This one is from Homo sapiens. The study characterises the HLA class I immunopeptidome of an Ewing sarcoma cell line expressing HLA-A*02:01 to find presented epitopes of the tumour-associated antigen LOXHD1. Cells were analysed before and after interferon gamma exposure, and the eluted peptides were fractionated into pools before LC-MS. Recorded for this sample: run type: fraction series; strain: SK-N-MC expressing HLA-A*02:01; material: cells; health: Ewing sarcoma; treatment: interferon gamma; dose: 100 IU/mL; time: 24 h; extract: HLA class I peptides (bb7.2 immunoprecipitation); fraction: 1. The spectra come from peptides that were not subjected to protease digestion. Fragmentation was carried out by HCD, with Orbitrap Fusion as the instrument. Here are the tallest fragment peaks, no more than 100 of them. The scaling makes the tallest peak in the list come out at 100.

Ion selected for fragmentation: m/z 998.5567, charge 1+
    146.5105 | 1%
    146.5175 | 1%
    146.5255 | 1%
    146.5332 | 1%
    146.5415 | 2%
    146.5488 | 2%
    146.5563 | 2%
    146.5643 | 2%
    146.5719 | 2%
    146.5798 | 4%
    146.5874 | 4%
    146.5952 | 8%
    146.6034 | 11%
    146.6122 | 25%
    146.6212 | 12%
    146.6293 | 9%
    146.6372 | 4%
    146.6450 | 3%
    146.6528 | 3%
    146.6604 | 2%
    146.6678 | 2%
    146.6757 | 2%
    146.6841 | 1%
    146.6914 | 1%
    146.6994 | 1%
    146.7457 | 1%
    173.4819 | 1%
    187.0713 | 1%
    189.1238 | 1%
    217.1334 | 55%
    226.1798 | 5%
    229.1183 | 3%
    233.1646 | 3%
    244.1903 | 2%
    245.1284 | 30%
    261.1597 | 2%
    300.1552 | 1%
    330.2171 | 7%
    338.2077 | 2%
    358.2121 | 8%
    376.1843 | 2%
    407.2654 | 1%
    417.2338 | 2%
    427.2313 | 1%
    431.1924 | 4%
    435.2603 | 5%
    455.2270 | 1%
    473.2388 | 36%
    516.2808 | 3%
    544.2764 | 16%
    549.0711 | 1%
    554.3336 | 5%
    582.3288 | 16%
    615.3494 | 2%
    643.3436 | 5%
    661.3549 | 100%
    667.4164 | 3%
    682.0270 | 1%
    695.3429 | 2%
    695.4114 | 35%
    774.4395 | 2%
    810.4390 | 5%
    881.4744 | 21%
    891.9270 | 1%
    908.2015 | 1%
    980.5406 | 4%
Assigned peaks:
  189.1238 y2
  300.1552 internal IDA
  338.2077 b3
  358.2121 internal IPF
  376.1843 internal FID
  407.2654 a4
  417.2338 y4
  435.2603 b4
  473.2388 internal PFID
  544.2764 internal PFIDA
  554.3336 a5
  582.3288 b5
  643.3436 y6-H2O
  661.3549 y6
  667.4164 a6
  695.4114 b6
  774.4395 y7
  810.4390 b7
  881.4744 b8
  980.5406 p-H2O
Possible peptides:
  [-17.0265]-QLIPFIDAV [0.99]
Mods: cyclisation to pyroglutamate on the N-terminus | Theoretical neutral mass: 997.5484 Da | Error: +1.0 ppm | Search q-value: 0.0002 | Protein match: E3 ubiquitin-protein ligase listerin (LTN1, O94822) | Location: 437-445 | Organism: Homo sapiens | Residues whose order the peaks leave open: Q1-L2